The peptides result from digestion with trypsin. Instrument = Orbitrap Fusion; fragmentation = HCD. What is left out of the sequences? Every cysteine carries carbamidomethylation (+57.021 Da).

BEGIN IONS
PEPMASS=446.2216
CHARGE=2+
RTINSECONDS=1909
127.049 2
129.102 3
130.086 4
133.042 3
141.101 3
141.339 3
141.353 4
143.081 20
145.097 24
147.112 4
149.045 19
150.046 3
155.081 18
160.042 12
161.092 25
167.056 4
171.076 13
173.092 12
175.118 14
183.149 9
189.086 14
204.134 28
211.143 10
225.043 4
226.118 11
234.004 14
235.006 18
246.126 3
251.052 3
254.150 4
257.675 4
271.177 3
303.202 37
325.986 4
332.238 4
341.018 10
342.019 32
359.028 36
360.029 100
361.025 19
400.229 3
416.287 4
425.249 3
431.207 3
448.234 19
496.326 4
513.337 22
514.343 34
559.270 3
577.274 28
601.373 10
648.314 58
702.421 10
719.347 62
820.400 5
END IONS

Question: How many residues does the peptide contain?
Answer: 8 residues in total.

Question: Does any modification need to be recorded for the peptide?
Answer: Modifications to report: none.

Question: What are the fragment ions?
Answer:
  175.12 y1
  448.23 y3
  577.27 y4
  648.31 y5
  719.35 y6
  820.40 y7
  173.09 b2
  271.18 y2-NH3
  431.21 y3-NH3
  559.27 y4-H2O
  155.08 b2-H2O
  226.12 b3-H2O
  145.10 a2
  133.04 imm. C(cam)

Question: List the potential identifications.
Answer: ATAAECLR
Posterior probability: 0.99

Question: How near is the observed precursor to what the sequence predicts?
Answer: Compared with the calculated m/z (446.2213), the error amounts to +0.7 ppm.